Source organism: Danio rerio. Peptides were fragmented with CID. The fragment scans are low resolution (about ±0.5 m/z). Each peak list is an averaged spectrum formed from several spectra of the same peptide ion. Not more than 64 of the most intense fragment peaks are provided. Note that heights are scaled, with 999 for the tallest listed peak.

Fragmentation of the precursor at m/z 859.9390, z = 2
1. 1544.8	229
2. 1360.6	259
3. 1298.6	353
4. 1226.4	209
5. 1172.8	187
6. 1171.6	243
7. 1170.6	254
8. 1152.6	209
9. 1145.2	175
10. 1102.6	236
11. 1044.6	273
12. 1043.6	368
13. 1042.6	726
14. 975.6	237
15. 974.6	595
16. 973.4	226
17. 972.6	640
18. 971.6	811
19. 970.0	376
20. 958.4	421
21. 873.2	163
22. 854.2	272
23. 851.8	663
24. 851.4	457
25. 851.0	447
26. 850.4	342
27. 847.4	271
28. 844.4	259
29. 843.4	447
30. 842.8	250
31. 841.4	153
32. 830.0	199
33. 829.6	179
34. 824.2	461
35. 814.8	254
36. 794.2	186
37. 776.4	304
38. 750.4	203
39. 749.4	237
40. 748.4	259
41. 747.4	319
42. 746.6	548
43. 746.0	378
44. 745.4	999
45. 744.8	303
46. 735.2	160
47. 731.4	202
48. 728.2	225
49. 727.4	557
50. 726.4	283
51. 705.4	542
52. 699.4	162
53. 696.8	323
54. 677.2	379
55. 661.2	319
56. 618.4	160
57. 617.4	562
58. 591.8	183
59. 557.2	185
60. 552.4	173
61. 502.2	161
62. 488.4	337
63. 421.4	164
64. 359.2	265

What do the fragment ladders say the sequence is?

Charge 2+ and m/z 859.9390 put the neutral mass of the precursor at 1717.863 Da.

From a start of water plus a proton (19.018), the y ions read from the C-terminal end:
y 359.2: +340.2 = unidentified residues
y 488.4: +129.2 = E
y 617.4: +129.0 = E
y 745.4: +128.0 = K/Q
y 971.6: +226.2 = a gap consistent with E + P, or L/I + L/I
y 1042.6: +71.0 = A
y 1170.6: +128.0 = K/Q
y 1298.6: +128.0 = K/Q
Subtract the last y ion from the whole peptide (MH+): 420.3 = unidentified residues

The b-ion series, read from the N-terminus, with a start of 1.007 (one proton):
b 421.4: +420.4 = unidentified residues
b 677.2: +255.8 = possibly K/Q + K/Q
b 974.6: +297.4 = unidentified residues
b 1102.6: +128.0 = K/Q
b 1360.6: +258.0 = possibly E + E
b 1544.8: +184.2 = a gap consistent with A + L/I, or P + S
Taking water and the last b ion from MH+ leaves 156.1 = R

Result: [420.4 Da](K/Q)(K/Q)A[226.2 Da](K/Q)EE[184.2 Da]R, incomplete where a mass is shown.

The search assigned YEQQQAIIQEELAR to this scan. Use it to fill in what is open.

420.4: YEQ, 420.164 by calculation
226.2: II, 226.168 by calculation
184.2: LA, 184.121 by calculation
The peptide's calculated mass is 1717.864 Da.

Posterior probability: 99%
Assignments:
y_6	745.4
y_8	971.6
y_9	1042.6
precursor-NH3++	851.8
y_8 isotope	972.6
b_8	974.6
y_5	617.4
precursor-H2O++	851.4
b_7-H2O	843.4
b_5	677.2
y_9 isotope	1043.6
y_11	1298.6
y_4	488.4
y_3	359.2
b_11	1360.6
y_10	1170.6
b_8 isotope	975.6
b_9	1102.6
b_13	1544.8
y_10-H2O	1152.6
b_6-NH3	731.4
b_3	421.4
y_5 isotope	618.4
y_7-NH3	841.4